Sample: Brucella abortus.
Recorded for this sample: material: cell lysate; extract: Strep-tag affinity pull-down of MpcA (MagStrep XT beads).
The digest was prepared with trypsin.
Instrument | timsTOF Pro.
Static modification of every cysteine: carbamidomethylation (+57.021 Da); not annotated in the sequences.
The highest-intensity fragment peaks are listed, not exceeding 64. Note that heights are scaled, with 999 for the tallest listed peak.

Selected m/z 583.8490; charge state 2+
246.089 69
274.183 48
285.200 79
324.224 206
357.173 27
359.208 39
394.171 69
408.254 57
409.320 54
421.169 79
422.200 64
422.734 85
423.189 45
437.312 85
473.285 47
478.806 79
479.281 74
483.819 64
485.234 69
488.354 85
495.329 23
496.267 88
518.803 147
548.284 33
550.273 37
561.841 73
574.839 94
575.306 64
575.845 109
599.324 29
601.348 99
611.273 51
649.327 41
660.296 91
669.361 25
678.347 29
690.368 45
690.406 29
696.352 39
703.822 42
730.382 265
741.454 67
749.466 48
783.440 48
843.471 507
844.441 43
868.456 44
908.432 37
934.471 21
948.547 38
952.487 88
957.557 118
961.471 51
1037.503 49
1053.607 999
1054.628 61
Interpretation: IPLLEQNIAR, probability 99%
Modifications: none
Molecular formula: C52H91N15O15
Calculated monoisotopic mass: 1165.6819 Da
Intensity explained: 50%
Bonds covered: 5 of 9
Order not shown by the fragments: P2-L3, N7-R10
Assignments: 1053.607 y9, 843.471 y7, 730.382 y6, 324.224 b3, 518.803 y9-NH3²⁺, 601.348 y5, 574.839 precursor-H2O²⁺, 437.312 b4, 485.234 int. LEQN, 409.320 a4, 473.285 y4